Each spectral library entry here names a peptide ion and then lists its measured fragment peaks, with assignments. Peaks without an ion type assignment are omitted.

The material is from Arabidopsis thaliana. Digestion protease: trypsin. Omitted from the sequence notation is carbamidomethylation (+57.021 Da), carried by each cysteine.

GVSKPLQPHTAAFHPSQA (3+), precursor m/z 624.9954
BEGIN PEAKS
mz 157.097 abund 25 b2
mz 200.102 abund 17 y2-H2O
mz 211.143 abund 21 PL internal
mz 216.134 abund 65 a3
mz 218.114 abund 18 y2
mz 235.118 abund 21 PH internal
mz 244.127 abund 15 b3
mz 305.146 abund 15 y3
mz 339.201 abund 37 PLQ internal
mz 402.197 abund 100 y4
mz 472.767 abund 17 b9++
mz 539.267 abund 17 y5
mz 572.963 abund 13 y16+++
mz 582.278 abund 13 y11++
mz 594.327 abund 21 b12++
mz 618.987 abund 43 precursor-H2O+++
mz 619.323 abund 59 precursor-NH3+++
mz 637.806 abund 12 y12-NH3++
mz 669.306 abund 13 y6-NH3
mz 710.417 abund 33 b7
mz 727.388 abund 16 b14-H2O++
mz 736.392 abund 37 b14++
mz 742.382 abund 14 y14-H2O++
mz 751.379 abund 82 y14++
mz 757.356 abund 18 y7
mz 828.405 abund 29 y8
mz 858.944 abund 24 y16++
mz 929.447 abund 42 y9
mz 1163.548 abund 44 y11
END PEAKS
Confidence in the match: 0.99

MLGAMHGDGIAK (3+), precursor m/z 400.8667
BEGIN PEAKS
mz 147.112 abund 52 y1
mz 167.093 abund 6 HG-CO internal
mz 171.112 abund 16 LG internal
mz 195.088 abund 5 HG internal
mz 200.139 abund 13 y2-H2O
mz 217.136 abund 100 a2
mz 218.149 abund 47 y2
mz 230.077 abund 5 GDG internal
mz 241.111 abund 4 MH-CO internal
mz 242.150 abund 16 LGA internal
mz 245.131 abund 8 b2
mz 269.107 abund 9 MH internal
mz 310.114 abund 10 HGD internal
mz 349.185 abund 44 y7++
mz 367.136 abund 8 HGDG internal
mz 388.255 abund 19 y4
mz 414.706 abund 17 y8++
mz 450.224 abund 8 y9++
mz 478.736 abund 51 y10++
mz 503.283 abund 5 y5
mz 535.278 abund 19 y11++
mz 560.305 abund 57 y6
mz 697.364 abund 42 y7
mz 828.401 abund 10 y8
mz 956.459 abund 6 y10
END PEAKS
Confidence in the match: 0.99